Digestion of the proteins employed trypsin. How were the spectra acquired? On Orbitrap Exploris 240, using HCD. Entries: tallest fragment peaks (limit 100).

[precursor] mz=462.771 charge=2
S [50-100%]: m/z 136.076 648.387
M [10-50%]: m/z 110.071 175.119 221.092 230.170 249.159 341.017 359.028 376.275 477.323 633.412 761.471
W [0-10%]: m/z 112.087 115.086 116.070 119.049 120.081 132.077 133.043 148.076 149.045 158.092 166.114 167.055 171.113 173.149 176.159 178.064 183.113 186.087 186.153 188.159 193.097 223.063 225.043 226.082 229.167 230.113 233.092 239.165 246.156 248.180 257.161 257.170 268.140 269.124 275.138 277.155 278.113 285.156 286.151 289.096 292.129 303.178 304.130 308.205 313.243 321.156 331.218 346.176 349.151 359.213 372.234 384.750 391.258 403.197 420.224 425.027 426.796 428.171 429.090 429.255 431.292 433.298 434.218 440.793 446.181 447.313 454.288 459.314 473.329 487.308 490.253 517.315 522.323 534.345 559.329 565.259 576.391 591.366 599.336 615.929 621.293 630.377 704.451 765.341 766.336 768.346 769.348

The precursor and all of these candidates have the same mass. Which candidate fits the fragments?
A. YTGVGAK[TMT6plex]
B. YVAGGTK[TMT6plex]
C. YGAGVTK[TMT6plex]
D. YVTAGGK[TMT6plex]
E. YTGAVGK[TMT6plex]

Candidate C: YGAGVTK[TMT6plex]. Count the b and y ions that match: 3 for A, 5 for B, 9 for C, 3 for D and 3 for E.

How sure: 99%
Matched peaks:
136.076  imm. Y
477.323  y2
376.275  y1
230.170  whole tag
221.092  b2
633.412  y4
761.471  y6
576.391  y3
193.097  a2
704.451  y5
292.129  b3
349.151  b4
321.156  a4
186.087  GAG internal
372.234  y6-18(2+)
308.205  y4-18(2+)
285.156  GAGV internal
459.314  y2-18